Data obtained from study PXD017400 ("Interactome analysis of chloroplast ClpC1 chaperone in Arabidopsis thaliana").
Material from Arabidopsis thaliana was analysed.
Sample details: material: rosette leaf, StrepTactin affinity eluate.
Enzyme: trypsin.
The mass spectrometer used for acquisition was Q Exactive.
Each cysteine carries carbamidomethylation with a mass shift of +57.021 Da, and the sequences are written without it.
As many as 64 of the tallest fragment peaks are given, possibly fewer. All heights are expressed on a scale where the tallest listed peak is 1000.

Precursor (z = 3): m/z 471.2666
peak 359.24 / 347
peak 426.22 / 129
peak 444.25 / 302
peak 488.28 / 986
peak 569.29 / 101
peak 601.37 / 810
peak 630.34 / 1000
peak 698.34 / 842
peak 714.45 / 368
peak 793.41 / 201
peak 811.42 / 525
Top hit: KVEDPELLEAIR (90%)
Modified residues: none
Formula: C62H106N16O21
Calculated mass: 1410.7718 Da
Precursor mass error: +4.3 ppm
Bonds covered: 5 of 11
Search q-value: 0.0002
Observed mass: 1410.778 Da
Peaks accounted for: 359.24 y3, 488.28 y4, 569.29 b5, 601.37 y5, 698.34 b6, 714.45 y6, 793.41 b7-H2O, 811.42 b7